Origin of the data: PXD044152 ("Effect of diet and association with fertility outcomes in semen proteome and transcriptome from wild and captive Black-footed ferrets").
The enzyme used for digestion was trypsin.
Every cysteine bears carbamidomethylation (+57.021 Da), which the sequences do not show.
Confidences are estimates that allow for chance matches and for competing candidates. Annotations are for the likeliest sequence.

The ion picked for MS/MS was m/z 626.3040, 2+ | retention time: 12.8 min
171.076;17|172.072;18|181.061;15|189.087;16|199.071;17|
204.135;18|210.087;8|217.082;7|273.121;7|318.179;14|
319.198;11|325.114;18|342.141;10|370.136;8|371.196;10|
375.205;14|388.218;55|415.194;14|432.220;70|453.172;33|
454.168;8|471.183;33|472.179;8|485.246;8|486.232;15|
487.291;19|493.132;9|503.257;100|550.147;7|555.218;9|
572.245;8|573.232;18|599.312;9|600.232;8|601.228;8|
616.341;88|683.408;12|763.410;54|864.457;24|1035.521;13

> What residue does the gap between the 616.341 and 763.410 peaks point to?
Taking the difference yields 147.069, in agreement with phenylalanine (F), residue mass 147.068.

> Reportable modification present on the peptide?
Nope.

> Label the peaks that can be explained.
204.135 [y2 +GK] | 318.179 [y3 +N] | 432.220 [y5 +GG] | 503.257 [y6 +A] | 616.341 [y7 +L] | 763.410 [y8 +F] | 864.457 [y9 +T] | 1035.521 [y11 +GN] | 217.082 [b2 +ES] | 415.194 [y5-NH3] | 486.232 [y6-NH3] | 599.312 [y7-NH3] | 199.071 [b2-H2O] | 370.136 [b4-H2O] | 471.183 [b5-H2O] | 189.087 [a2] | 172.072 [int(GN)] | 273.121 [int(GNT)]

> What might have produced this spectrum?
ESGNTFLAGGNGK
ID confidence: confident, 99%

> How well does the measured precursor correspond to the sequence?
The error is +3.4 ppm relative to the theoretical m/z of 626.3018.